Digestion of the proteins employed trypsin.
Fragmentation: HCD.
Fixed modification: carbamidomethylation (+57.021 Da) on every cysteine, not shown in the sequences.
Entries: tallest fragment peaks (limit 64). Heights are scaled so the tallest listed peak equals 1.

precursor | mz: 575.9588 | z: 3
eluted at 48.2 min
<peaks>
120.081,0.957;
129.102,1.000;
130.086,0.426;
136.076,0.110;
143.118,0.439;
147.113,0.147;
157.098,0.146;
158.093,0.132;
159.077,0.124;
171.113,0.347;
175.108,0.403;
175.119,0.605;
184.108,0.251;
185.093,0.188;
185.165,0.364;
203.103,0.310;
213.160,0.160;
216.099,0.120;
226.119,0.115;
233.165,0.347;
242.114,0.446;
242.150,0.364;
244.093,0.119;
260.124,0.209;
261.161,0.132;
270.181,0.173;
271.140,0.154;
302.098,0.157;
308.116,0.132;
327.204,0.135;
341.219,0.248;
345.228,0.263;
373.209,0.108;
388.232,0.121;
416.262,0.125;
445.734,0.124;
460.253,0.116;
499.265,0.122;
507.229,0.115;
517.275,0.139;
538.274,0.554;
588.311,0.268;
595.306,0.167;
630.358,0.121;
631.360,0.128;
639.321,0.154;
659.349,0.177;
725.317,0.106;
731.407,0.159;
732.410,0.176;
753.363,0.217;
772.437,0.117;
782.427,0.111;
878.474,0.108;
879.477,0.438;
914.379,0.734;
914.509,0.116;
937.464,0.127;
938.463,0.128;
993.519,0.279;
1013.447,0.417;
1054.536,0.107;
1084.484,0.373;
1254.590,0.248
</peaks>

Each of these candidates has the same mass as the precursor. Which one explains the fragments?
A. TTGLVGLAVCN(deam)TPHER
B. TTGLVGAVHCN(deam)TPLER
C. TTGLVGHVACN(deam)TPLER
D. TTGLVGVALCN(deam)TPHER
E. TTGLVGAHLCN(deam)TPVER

TTGLVGLAVCN(deam)TPHER, candidate A.

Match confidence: 99%
Annotated peaks: y1 175.119 | y4 538.274 | y5 639.321 | y7 914.379 | y8 1013.447 | y8^2 507.229 | y9 1084.484 | y11 1254.590 | b2 203.103 | b3 260.124 | b4 373.209 | y1-NH3 158.093 | b2-H2O 185.093 | b3-H2O 242.114 | a2 175.108 | int. GLA 242.150 | int. GLV 270.181 | int. GLVG 327.204 | int. VGLA 341.219